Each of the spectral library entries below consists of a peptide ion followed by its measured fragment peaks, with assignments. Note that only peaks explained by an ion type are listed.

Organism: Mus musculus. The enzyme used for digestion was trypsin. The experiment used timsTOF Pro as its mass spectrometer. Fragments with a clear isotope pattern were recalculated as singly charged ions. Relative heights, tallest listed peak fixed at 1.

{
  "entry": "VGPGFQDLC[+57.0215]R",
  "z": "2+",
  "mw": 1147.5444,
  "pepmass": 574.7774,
  "moz": [302.15,335.14,337.16,525.24,563.26,674.29,691.32,701.31,838.39,895.41,992.46],
  "height": [0.03,0.09,0.04,0.16,0.12,0.08,0.41,0.03,0.16,0.52,1.00],
  "assignment": ["int(PGF)","y2","y5-H2O^2","y9^2","y4","y5-NH3","y5","b7","y6","y7","y8"]
}
Probability correct: 99%